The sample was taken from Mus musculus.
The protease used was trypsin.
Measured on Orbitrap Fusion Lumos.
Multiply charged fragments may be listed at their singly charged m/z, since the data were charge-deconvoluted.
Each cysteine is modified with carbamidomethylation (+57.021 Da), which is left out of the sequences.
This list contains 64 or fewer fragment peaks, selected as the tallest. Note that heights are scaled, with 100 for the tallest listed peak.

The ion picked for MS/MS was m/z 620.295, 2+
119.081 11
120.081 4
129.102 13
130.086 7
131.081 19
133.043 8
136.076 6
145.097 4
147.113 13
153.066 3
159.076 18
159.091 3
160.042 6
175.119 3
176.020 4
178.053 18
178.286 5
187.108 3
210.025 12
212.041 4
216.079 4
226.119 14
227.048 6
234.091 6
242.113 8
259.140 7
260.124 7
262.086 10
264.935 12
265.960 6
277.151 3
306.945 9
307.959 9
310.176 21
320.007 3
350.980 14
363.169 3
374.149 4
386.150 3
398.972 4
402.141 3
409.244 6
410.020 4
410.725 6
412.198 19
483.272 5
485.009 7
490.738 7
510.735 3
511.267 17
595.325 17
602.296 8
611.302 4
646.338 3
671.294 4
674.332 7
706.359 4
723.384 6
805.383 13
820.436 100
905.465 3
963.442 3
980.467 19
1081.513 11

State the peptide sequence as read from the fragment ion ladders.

Precursor neutral mass is 1238.575 Da (m/z 620.295, charge state 2+).

Beginning at water plus a proton (19.018), read the y ions from the C-terminus:
y1 147.113: +128.095 = K
y2 310.176: +163.063 = Y
y3 409.244: +99.068 = V
y4 595.325: +186.081 = W
y5 723.384: +128.059 = Q
y6 820.436: +97.052 = P
y7 980.467: +160.031 = C(+57.02)
y8 1081.513: +101.046 = T
Spacing between the final y ion and MH+: 158.07 = perhaps A + S, or G + T (order unknown)

b ions read from the N-terminal end; the starting point is a proton (1.007):
b2 159.076: +158.069 = perhaps A + S, or G + T (order unknown)
b3 260.124: +101.048 = T

Putting the steps together: <158.069>TCPQWVYK. This is not a full sequence.

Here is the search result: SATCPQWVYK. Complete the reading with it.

158.069 = SA (calculated 158.069)
Total: 1238.575 Da calculated, 1238.575 Da from the precursor.

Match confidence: secure
Peak identities:
820.436	y6
310.176	y2
412.198	PQW internal
131.081	a2
980.467	y7
159.076	b2
595.325	y4
511.267	PQWV internal
226.119	PQ internal
129.102	y1-H2O
147.113	y1
1081.513	y8
262.086	TC internal
133.043	imm. C(cam)
242.113	b3-H2O
490.738	y7²⁺
260.124	b3
674.332	PQWVY internal
130.086	y1-NH3
136.076	imm. Y
234.091	TC-CO internal
410.725	y6²⁺
723.384	y5
409.244	y3
706.359	y5-NH3
402.141	b4-H2O
159.091	imm. W
386.150	CPQ internal
963.442	y7-NH3